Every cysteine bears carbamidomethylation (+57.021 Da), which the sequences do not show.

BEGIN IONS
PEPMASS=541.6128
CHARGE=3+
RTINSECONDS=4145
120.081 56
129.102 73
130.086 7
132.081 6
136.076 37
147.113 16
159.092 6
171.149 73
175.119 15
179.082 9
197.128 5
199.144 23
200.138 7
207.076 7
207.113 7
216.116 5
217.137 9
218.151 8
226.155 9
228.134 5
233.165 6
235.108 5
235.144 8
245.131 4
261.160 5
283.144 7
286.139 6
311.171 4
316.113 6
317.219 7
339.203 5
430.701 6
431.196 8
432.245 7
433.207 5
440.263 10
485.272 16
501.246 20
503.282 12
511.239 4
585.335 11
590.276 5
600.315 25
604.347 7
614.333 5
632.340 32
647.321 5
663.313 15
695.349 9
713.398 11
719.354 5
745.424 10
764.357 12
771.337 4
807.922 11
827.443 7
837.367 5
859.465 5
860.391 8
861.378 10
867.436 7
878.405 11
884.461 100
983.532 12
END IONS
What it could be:
  KADGLFLNTCADVAK	99%
Elemental formula: C70H115N19O23S; Calculated monoisotopic mass: 1621.8134 Da; Backbone bonds with an ion: 11 of 14; Order not fixed by the main ion series: K1-A2, D3-L5
Assignments: immonium F at 120.081, y1-H2O at 129.102, y1-NH3 at 130.086, y1 at 147.113, b2 at 200.138, y2 at 218.151, internal-DGL at 286.139, y3 at 317.219, y8-H2O++ at 430.701, y8-NH3++ at 431.196, y4 at 432.245, internal-DGLF at 433.207, b5 at 485.272, y5 at 503.282, a6 at 604.347, b6-H2O at 614.333, b6 at 632.340, y6 at 663.313, b7 at 745.424, y7 at 764.357, b8 at 859.465, y8-H2O at 860.391, y8-NH3 at 861.378, y8 at 878.405

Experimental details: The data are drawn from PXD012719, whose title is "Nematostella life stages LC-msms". Sample organism: Nematostella vectensis. The peptides result from digestion with trypsin. Instrument used: Q Exactive. Fragmentation used: HCD.